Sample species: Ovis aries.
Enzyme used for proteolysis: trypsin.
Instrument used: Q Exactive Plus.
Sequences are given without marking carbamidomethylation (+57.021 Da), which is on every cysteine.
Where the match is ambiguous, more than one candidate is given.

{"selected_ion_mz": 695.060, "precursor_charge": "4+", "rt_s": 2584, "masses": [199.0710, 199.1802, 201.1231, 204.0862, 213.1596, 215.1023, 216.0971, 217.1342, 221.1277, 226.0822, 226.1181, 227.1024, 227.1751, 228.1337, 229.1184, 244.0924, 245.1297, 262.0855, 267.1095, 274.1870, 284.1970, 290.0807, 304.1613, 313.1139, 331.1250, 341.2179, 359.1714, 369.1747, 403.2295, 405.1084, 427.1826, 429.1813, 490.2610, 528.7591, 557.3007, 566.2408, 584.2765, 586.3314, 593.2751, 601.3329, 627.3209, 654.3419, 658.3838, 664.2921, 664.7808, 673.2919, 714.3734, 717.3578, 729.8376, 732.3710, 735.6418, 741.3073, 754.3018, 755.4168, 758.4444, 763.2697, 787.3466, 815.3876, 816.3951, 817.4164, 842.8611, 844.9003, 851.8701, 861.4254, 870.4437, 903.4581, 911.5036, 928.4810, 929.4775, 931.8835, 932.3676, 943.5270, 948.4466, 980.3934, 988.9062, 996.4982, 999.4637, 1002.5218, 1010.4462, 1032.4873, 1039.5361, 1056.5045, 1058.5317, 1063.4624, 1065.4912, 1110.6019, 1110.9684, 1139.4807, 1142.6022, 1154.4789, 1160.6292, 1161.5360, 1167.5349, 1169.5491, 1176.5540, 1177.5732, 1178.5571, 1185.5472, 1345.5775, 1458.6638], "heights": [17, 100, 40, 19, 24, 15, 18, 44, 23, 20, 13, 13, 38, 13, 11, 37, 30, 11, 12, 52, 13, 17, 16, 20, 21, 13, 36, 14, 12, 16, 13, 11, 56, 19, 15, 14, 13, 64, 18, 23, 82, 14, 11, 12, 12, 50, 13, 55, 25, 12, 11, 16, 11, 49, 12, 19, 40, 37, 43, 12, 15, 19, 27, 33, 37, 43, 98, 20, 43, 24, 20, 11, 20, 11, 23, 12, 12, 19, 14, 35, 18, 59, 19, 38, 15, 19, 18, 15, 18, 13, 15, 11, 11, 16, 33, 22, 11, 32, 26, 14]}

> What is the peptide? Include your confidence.
#1 LLNESPFNCEDLCEGEN[+0.9840]KHSEVR	0.98

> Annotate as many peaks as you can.
a2 199.1802, b2 227.1751, y2 274.1870, int NES-H2O 313.1139, int NES 331.1250, b3 341.2179, int PFN 359.1714, y3 403.2295, int CED 405.1084, y4 490.2610, y9^2 528.7591, y10-H2O^2 584.2765, y10^2 593.2751, y5 627.3209, b6 654.3419, y11-H2O^2 664.2921, y11-NH3^2 664.7808, y11^2 673.2919, y12^2 729.8376, y6 755.4168, int PFNCED 763.2697, y13^2 787.3466, y14-H2O^2 842.8611, y14^2 851.8701, y7 870.4437, y15^2 931.8835, y16-NH3^2 980.3934, y16^2 988.9062, y9 1056.5045, y18^2 1110.9684, y19^2 1154.4789, y10-H2O 1167.5349, y10 1185.5472, y11 1345.5775, y12 1458.6638

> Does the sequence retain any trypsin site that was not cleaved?
No cut occurred after K18, so the count is 1.